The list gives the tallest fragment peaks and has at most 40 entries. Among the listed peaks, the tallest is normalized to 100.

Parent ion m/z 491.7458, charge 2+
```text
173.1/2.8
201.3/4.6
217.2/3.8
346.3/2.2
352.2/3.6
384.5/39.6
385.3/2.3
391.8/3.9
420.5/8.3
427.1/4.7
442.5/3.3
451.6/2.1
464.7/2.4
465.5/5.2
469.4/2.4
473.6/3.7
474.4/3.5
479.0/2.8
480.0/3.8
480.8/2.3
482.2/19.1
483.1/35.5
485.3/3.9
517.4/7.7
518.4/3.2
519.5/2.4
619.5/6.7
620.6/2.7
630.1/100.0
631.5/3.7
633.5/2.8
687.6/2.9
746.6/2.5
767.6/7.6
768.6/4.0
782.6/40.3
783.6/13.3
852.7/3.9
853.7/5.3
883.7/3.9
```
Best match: VTYSDGGVGK (90%)
Modified residues: none; Elemental formula: C42H67N11O16; Calculated mass: 981.4767 Da; Mass error: +0.3 ppm; Bonds covered: 3 of 9; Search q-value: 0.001; Precursor neutral mass: 981.477 Da
Fragment annotation: y7 = 619.5, y8 = 782.6, y9 = 883.7, y9 2+ = 442.5, b2 = 201.3, b3-H2O = 346.3, a2 = 173.1, parent-H2O 2+ = 483.1, y7 13C = 620.6, y8 13C = 783.6

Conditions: Taxonomy: Selaginella moellendorffii. The sample: run type: fraction series; material: green tissue; extract: native protein extract, size exclusion chromatography; fraction: SEC fraction 23. Proteins were subjected to digestion with trypsin. The instrument in this experiment was Orbitrap Fusion Lumos. Fragment tolerance: 0.5 m/z.